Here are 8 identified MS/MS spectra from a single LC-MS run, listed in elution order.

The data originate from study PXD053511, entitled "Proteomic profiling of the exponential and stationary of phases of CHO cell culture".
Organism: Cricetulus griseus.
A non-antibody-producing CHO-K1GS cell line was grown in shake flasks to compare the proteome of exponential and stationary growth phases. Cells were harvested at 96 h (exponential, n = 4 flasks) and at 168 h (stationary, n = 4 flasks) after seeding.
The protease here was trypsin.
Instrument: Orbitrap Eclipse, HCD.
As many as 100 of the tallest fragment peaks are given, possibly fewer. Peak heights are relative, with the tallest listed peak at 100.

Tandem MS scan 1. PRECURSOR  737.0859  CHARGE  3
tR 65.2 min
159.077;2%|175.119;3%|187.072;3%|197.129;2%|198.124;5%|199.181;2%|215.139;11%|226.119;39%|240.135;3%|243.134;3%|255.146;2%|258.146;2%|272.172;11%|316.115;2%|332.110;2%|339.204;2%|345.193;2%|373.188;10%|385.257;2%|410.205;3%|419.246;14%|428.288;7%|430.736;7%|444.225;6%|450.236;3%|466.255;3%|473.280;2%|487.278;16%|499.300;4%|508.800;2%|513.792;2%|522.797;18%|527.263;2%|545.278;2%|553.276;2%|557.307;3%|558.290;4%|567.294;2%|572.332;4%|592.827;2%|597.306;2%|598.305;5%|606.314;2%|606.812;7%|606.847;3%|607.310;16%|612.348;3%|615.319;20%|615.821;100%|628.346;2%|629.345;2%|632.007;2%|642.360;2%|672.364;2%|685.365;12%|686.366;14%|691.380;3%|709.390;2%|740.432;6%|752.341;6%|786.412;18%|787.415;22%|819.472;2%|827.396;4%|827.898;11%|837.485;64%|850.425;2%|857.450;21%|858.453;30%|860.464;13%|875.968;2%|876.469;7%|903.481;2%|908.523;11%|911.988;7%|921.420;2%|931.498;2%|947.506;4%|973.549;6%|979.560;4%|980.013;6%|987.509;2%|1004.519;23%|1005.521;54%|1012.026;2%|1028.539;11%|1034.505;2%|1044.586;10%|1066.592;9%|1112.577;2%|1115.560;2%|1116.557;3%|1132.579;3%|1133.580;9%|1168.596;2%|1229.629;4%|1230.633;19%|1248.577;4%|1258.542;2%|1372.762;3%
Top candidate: SLHSAGPPLLAVSAAPPSQPLAK (fairly high, 90%)
Theoretical neutral mass: 2208.2267 Da | Precursor neutral mass: 2208.236 Da
Interpreted peaks: 226.12 (int(AGP)), 240.14 (int(AAP)), 258.15 (int(AVS)), 339.20 (int(QPL)), 410.21 (int(PPSQ)), 419.25 (y(8)^2+), 428.29 (y(4)), 430.74 (b(9)^2+), 487.28 (b(10)^2+), 513.79 (b(11)-H2O^2+), 522.80 (b(11)^2+), 553.28 (b(6)), 572.33 (b(12)^2+), 606.85 (b(13)-H2O^2+), 642.36 (b(14)-H2O^2+), 740.43 (y(7)), 819.47 (y(8)-H2O), 837.49 (y(8)), 860.46 (b(9)), 908.52 (y(9)), 931.50 (b(20)-NH3^2+), 973.55 (b(10)), 979.56 (y(10)), 1044.59 (b(11)), 1066.59 (y(11)), 1372.76 (b(15))
Probably co-isolated: ELPQFATGENLPR [z=2] - 175.12 (y(1)), 243.13 (b(2)), 272.17 (y(2)), 385.26 (y(3)), 499.30 (y(4)), 615.32 (b(5)), 628.35 (y(5)), 685.37 (y(6)), 786.41 (y(7)), 857.45 (y(8)), 1004.52 (y(9)), 1132.58 (y(10)), 1229.63 (y(11))

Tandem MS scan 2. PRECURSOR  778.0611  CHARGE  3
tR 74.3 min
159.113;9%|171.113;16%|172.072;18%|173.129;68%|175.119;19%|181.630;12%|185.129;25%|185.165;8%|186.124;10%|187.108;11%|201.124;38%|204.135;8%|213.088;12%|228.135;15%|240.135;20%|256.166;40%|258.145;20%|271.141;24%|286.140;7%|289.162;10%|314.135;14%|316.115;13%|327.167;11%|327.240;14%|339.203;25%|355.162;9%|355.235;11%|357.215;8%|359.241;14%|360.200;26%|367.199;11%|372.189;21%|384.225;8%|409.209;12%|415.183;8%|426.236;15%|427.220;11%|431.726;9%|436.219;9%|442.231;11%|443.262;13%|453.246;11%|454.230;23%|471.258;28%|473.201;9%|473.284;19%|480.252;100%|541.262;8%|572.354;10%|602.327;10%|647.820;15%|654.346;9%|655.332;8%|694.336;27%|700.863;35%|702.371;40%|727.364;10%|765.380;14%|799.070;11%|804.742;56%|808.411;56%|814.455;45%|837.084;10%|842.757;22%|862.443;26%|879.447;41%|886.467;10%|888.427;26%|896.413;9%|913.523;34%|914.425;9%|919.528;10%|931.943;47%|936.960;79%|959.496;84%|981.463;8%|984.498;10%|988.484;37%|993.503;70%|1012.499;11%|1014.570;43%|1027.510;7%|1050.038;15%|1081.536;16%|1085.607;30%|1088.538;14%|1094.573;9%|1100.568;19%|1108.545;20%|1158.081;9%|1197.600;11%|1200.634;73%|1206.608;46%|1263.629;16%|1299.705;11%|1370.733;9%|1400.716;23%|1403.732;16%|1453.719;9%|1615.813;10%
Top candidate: AVSVLSC(+57.02)PDPVVHEIAYQYGK (high, 99%)
Theoretical neutral mass: 2331.1569 Da | Precursor neutral mass: 2331.161 Da
Interpreted peaks: 171.11 (b(2)), 186.12 (y(2)-H2O), 187.11 (y(2)-NH3), 204.14 (y(2)), 240.14 (b(3)-H2O), 258.15 (b(3)), 339.20 (b(4)-H2O), 357.22 (b(4)), 367.20 (y(3)), 409.21 (int(PDPV)), 702.37 (y(12)^2+), 808.41 (y(14)^2+), 888.43 (y(15)^2+), 931.94 (y(16)^2+), 988.48 (y(17)^2+), 1081.54 (y(19)^2+), 1108.55 (y(9)), 1403.73 (y(12)), 1615.81 (y(14))
Probably co-isolated: SLGNVINPDTIINGGKDPSKEPPYGADALR [z=4] - 175.12 (y(1)), 201.12 (b(2)), 359.24 (y(3)), 372.19 (b(4)), 471.26 (b(5)), 602.33 (y(6)), 862.44 (y(8)), 959.50 (y(9)), 1088.54 (y(10)), 1400.72 (y(13))

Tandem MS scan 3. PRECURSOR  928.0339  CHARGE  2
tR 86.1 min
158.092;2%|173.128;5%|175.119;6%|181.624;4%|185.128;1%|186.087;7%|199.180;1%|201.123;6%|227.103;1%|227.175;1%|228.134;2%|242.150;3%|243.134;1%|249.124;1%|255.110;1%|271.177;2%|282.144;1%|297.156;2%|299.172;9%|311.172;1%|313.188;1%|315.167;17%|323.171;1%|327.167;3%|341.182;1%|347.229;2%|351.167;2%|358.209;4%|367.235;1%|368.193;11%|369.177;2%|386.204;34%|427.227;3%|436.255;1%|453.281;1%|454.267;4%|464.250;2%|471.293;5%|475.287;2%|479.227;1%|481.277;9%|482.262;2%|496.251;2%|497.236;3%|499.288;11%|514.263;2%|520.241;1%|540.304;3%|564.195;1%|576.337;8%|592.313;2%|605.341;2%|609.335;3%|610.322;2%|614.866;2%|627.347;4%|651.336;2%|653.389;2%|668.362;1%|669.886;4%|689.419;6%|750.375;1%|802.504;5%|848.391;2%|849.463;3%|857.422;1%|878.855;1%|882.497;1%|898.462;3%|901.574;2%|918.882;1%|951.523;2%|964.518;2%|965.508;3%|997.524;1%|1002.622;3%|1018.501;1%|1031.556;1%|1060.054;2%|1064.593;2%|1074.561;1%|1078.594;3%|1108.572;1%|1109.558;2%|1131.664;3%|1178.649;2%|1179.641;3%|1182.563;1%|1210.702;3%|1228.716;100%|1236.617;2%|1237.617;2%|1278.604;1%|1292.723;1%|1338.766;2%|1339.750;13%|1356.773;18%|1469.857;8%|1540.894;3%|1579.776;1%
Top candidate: SINALQPETVIITQSLK (high, 99%)
Theoretical neutral mass: 1854.0462 Da | Precursor neutral mass: 1854.053 Da
Interpreted peaks: 158.09 (int(NA-CO)), 173.13 (a(2)), 185.13 (int(AL)), 186.09 (int(NA)), 199.18 (int(II-CO)), 201.12 (b(2)), 227.10 (int(PE)), 227.18 (int(II)), 228.13 (int(IN)), 242.15 (int(LQ)), 297.16 (b(3)-H2O), 299.17 (int(INA)), 313.19 (int(ALQ)), 315.17 (b(3)), 347.23 (y(3)), 358.21 (a(4)), 368.19 (b(4)-H2O), 369.18 (b(4)-NH3), 386.20 (b(4)), 427.23 (int(NALQ)), 471.29 (a(5)), 475.29 (y(4)), 481.28 (b(5)-H2O), 482.26 (b(5)-NH3), 499.29 (b(5)), 540.30 (int(PETVI)), 576.34 (y(5)), 609.34 (b(6)-H2O), 610.32 (b(6)-NH3), 614.87 (y(11)^2+), 627.35 (b(6)), 653.39 (int(PETVII)), 669.89 (y(12)-H2O^2+), 689.42 (y(6)), 802.50 (y(7)), 901.57 (y(8)), 1002.62 (y(9)), 1131.66 (y(10)), 1210.70 (y(11)-H2O), 1228.72 (y(11)), 1338.77 (y(12)-H2O), 1339.75 (y(12)-NH3), 1356.77 (y(12)), 1469.86 (y(13)), 1540.89 (y(14))

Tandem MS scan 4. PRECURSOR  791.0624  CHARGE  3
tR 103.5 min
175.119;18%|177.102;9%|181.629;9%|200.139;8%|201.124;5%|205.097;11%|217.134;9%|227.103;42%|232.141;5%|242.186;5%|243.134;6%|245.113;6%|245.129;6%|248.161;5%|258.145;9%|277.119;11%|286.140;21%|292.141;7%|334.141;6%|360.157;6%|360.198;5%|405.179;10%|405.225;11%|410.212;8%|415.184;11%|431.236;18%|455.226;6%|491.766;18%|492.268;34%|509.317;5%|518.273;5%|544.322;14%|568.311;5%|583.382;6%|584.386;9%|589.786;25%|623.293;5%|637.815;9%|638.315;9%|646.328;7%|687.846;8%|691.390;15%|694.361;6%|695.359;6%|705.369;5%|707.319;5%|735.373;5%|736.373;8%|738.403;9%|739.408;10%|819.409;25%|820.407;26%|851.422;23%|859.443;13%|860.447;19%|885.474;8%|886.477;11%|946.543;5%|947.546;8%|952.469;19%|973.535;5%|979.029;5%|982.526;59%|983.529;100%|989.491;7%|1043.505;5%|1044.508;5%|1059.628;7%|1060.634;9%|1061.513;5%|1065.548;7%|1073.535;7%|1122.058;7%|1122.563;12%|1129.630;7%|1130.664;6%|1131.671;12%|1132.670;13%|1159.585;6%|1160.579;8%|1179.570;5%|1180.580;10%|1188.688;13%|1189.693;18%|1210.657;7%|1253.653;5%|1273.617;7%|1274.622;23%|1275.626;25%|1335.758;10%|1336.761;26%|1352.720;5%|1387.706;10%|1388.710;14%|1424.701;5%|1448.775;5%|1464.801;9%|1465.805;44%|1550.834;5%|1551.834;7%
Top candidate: GAPPYPHINPFDLTC(+57.02)FLAQGR (fairly high, 90%)
Theoretical neutral mass: 2370.1579 Da | Precursor neutral mass: 2370.165 Da
Interpreted peaks: 175.12 (y(1)), 232.14 (y(2)), 360.20 (y(3)), 431.24 (y(4)), 544.32 (y(5)), 691.39 (y(6)), 851.42 (y(7)), 952.47 (y(8)), 1061.51 (b(19)-H2O^2+), 1065.55 (y(9)), 1073.54 (y(18)^2+), 1122.06 (y(19)^2+), 1122.56 (y(19)^2+ M+1), 1180.58 (y(10)), 1424.70 (y(12))
Probably co-isolated: DGIEPGHIPGSVNIPFTEFLTK [z=3] - 248.16 (y(2)), 286.14 (b(3)), 415.18 (b(4)), 738.40 (y(6)), 885.47 (y(7)), 982.53 (y(8)), 1273.62 (b(13))

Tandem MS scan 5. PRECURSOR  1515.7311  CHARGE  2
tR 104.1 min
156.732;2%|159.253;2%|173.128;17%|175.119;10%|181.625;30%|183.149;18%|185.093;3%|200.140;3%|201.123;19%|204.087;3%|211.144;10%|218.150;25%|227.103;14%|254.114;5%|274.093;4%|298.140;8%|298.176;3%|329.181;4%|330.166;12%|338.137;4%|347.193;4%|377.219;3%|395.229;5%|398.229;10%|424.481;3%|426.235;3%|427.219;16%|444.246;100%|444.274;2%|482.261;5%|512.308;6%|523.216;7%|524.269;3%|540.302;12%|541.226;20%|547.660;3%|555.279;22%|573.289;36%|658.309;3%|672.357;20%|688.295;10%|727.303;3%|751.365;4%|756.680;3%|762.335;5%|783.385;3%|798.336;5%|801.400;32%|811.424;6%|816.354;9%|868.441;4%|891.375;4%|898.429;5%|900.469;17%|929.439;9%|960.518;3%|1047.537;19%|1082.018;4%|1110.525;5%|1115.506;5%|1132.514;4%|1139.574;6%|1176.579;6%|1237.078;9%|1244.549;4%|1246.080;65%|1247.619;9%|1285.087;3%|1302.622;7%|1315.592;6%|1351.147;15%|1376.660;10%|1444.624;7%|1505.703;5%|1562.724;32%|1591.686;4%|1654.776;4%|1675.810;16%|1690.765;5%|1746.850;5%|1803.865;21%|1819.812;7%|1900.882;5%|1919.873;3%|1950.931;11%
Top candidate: SLEPLPSSGPDFGALGEEAEFVEVEPEAK (high, 99%)
Theoretical neutral mass: 3029.4393 Da | Precursor neutral mass: 3029.448 Da
Interpreted peaks: 173.13 (a(2)), 183.15 (int(PL-CO)), 185.09 (int(PS)), 200.14 (y(2)-H2O), 201.12 (b(2)), 211.14 (int(PL)), 218.15 (y(2)), 227.10 (int(EP)), 298.14 (int(PEA)), 298.18 (int(LPS)), 329.18 (y(3)-H2O), 330.17 (b(3)), 347.19 (y(3)), 395.23 (int(PLPS)), 426.24 (y(4)-H2O), 427.22 (b(4)), 444.25 (y(4)), 482.26 (int(PLPSS)), 512.31 (a(5)), 540.30 (b(5)), 541.23 (int(PSSGPD)), 555.28 (y(5)-H2O), 573.29 (y(5)), 672.36 (y(6)), 783.39 (y(7)-H2O), 801.40 (y(7)), 811.42 (b(8)), 868.44 (b(9)), 900.47 (y(8)), 1047.54 (y(9)), 1082.02 (y(20)^2+), 1110.53 (y(21)^2+), 1176.58 (y(10)), 1237.08 (y(24)-H2O^2+), 1246.08 (y(24)^2+), 1247.62 (y(11)), 1302.62 (y(25)^2+), 1351.15 (y(26)^2+), 1376.66 (y(12)), 1505.70 (y(13)), 1562.72 (y(14)), 1675.81 (y(15)), 1746.85 (y(16)), 1803.87 (y(17)), 1950.93 (y(18))

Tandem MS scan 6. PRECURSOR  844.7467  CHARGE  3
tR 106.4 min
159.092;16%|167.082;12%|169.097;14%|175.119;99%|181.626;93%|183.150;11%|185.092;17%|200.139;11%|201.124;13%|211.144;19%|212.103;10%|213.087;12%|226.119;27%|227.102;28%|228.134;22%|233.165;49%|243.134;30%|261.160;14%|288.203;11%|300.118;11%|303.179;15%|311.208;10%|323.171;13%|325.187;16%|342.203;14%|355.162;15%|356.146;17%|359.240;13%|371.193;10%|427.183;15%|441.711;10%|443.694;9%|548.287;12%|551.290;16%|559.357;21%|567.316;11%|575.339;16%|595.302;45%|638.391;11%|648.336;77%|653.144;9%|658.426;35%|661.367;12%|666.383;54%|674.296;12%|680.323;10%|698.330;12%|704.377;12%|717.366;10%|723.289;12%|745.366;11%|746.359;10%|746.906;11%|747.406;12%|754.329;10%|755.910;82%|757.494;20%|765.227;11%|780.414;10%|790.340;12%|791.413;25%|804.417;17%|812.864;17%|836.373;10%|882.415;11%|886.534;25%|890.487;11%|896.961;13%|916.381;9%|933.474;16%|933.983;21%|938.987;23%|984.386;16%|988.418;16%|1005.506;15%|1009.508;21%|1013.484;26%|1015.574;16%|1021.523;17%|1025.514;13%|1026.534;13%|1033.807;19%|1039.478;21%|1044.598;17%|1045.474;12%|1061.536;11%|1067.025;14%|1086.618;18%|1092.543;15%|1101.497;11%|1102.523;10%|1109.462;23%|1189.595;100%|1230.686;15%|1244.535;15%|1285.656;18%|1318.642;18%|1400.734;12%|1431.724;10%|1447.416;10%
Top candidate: EMAWGVEQGLLEPSDVSESLLDK (high, 98%)
Theoretical neutral mass: 2531.2101 Da | Precursor neutral mass: 2531.218 Da
Interpreted peaks: 159.09 (imm(W)), 575.34 (y(5)), 595.30 (y(11)^2+), 674.30 (b(6)), 704.38 (y(6)), 791.41 (y(7)), 890.49 (y(8)), 988.42 (b(9)), 1005.51 (y(9)), 1092.54 (y(10)), 1101.50 (b(10)), 1189.60 (y(11)), 1318.64 (y(12)), 1431.72 (y(13))

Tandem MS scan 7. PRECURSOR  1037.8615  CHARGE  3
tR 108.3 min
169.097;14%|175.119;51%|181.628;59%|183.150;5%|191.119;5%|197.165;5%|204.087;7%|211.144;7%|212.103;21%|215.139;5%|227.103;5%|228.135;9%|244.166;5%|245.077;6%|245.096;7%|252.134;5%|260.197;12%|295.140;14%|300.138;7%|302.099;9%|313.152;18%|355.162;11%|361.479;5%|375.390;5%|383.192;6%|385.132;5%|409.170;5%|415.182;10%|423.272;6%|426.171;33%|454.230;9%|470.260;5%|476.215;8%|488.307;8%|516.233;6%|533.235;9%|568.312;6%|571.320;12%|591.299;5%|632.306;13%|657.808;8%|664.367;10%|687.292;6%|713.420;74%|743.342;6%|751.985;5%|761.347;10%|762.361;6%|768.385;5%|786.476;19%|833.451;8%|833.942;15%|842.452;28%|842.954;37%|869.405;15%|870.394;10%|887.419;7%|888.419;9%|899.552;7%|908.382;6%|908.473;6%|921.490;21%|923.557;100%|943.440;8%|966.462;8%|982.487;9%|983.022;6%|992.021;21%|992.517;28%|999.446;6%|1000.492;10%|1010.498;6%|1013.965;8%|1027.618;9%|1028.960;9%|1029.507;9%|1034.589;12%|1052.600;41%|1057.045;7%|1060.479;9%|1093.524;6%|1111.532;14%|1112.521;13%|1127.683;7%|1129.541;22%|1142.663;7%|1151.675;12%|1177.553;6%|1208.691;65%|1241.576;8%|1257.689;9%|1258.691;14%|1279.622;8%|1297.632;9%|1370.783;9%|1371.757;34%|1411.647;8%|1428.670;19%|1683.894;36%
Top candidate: DEGLTNGSILEPAMPNTYGVEPLPQEVLK (high, 99%)
Theoretical neutral mass: 3110.5482 Da | Source protein: DNA replication licensing factor MCM2 (Mcm2, G3H7V9) | Precursor neutral mass: 3110.563 Da
Interpreted peaks: 169.10 (int(PA)), 183.15 (int(PL-CO)), 211.14 (int(PL)), 212.10 (int(PN)), 215.14 (int(LT)), 227.10 (int(EP)), 245.08 (b(2)), 260.20 (y(2)), 295.14 (int(PNT-H2O)), 300.14 (int(PAM)), 302.10 (b(3)), 313.15 (int(PNT)), 355.16 (int(PQE)), 383.19 (int(GVEP)), 415.18 (b(4)), 454.23 (int(PQEV)), 470.26 (int(QEVL)), 476.22 (int(PNTY)), 488.31 (y(4)), 516.23 (b(5)), 533.24 (int(PNTYG)), 632.31 (int(PNTYGV)), 664.37 (int(PLPQEV)), 687.29 (b(7)), 713.42 (y(6)), 833.45 (y(15)-H2O^2+), 833.94 (y(15)-NH3^2+), 842.45 (y(15)^2+), 842.95 (y(15)^2+ M+1), 869.41 (b(9)-H2O), 870.39 (b(9)-NH3), 887.42 (b(9)), 923.56 (y(8)), 982.49 (b(10)-H2O), 983.02 (y(18)-H2O^2+), 992.02 (y(18)^2+), 992.52 (y(18)^2+ M+1), 1000.49 (b(10)), 1034.59 (y(9)-H2O), 1052.60 (y(9)), 1111.53 (b(11)-H2O), 1112.52 (b(11)-NH3), 1129.54 (b(11)), 1151.68 (y(10)), 1208.69 (y(11)), 1279.62 (b(13)-H2O), 1297.63 (b(13)), 1371.76 (y(12)), 1411.65 (b(14)-NH3), 1428.67 (b(14)), 1683.89 (y(15))

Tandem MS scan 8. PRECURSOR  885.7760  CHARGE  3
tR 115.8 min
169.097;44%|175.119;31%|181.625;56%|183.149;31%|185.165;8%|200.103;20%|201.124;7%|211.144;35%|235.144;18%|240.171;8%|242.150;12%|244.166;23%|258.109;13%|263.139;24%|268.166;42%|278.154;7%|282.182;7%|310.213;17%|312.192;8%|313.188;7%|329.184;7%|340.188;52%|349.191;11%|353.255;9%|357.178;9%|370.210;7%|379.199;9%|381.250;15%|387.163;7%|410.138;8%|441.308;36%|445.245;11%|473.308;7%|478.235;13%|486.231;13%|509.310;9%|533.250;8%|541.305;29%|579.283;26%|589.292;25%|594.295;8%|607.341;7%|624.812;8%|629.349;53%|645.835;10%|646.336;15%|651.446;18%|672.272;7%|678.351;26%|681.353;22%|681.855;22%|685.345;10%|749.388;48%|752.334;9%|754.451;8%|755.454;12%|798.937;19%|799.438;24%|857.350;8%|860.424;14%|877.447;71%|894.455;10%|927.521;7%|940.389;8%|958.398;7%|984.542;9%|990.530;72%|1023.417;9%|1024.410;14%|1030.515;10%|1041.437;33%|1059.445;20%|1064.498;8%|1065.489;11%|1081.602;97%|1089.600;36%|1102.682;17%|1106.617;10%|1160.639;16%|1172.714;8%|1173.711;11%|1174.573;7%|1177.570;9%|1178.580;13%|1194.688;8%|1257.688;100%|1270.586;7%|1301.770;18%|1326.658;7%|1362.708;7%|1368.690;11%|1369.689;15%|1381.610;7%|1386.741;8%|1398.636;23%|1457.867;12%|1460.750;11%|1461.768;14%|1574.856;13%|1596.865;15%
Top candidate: VYMDYNATTPLEPAVIQAVTEAMK (high, 99%)
Theoretical neutral mass: 2654.2972 Da | Precursor neutral mass: 2654.306 Da
Interpreted peaks: 235.14 (a(2)), 263.14 (b(2)), 268.17 (int(PAV)), 278.15 (y(2)), 312.19 (int(TPL)), 313.19 (int(IQA)), 340.19 (int(PLE)), 349.19 (y(3)), 381.25 (int(PAVI)), 410.14 (int(YMD)), 478.24 (y(4)), 509.31 (int(PAVIQ)), 579.28 (y(5)), 629.35 (y(12)^2+), 672.27 (b(5)), 678.35 (y(6)), 749.39 (y(7)), 798.94 (y(15)^2+), 799.44 (y(15)^2+ M+1), 857.35 (b(7)), 860.42 (y(8)-NH3), 877.45 (y(8)), 940.39 (b(8)-H2O), 958.40 (b(8)), 990.53 (y(9)), 1041.44 (b(9)-H2O), 1059.45 (b(9)), 1089.60 (y(10)), 1160.64 (y(11)), 1257.69 (y(12)), 1381.61 (b(12)-NH3), 1386.74 (y(13)), 1398.64 (b(12)), 1596.87 (y(15))